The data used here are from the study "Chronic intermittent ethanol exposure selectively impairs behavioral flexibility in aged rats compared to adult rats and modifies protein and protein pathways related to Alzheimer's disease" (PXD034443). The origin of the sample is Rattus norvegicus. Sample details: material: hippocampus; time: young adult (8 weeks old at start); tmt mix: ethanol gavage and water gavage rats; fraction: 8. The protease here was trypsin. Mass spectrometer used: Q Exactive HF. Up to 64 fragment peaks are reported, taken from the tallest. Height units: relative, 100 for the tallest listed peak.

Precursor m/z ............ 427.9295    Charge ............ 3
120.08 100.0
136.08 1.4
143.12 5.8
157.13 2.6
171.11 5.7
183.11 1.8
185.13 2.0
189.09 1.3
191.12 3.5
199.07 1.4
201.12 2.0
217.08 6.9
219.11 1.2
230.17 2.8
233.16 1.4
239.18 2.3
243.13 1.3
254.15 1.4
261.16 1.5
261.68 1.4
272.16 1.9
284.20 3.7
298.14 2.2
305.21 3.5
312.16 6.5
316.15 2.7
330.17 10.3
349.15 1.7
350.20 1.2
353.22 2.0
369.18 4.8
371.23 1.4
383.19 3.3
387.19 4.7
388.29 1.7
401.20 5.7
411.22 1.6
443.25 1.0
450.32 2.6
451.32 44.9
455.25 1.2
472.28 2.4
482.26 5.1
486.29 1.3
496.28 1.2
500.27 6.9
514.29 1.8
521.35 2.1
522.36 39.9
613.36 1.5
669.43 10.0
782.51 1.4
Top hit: VAISELFAK[TMTpro], probability 0.99
Chemical formula: C54[13C]7H101N11[15N]2O16
Theoretical neutral mass: 1280.7665 Da
Mass error: +0.1 ppm
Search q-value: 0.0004
Source protein: Nucleolin (Ncl, P13383)
Location: 329-337
Neutral mass: 1280.767 Da
Order not fixed by the main ion series: V1-A2
Peak identities: 120.08 [imm(F)]; 451.32 [y1+]; 522.36 [y2+]; 330.17 [internal ISE]; 669.43 [y3+]; 500.27 [b5+]; 217.08 [internal SE]; 312.16 [internal ISE-H2O]; 143.12 [a2+]; 171.11 [b2+]; 401.20 [internal AISE]; 482.26 [b5-H2O+]; 284.20 [b3+]; 305.21 [whole tag]; 191.12 [internal FA-CO]; 157.13 [internal AI-CO]; 472.28 [a5+]; 353.22 [b4-H2O+]; 185.13 [internal AI]; 201.12 [internal IS]; 272.16 [internal AIS]; 183.11 [internal IS-H2O]; 613.36 [b6+]; 261.16 [internal LF]; 233.16 [internal LF-CO]; 254.15 [internal AIS-H2O]; 199.07 [internal SE-H2O]; 371.23 [b4+]; 782.51 [y4+]; 261.68 [y2++]; 243.13 [internal EL]; 189.09 [internal SE-CO]; 219.11 [internal FA]; 443.25 [internal ISEL]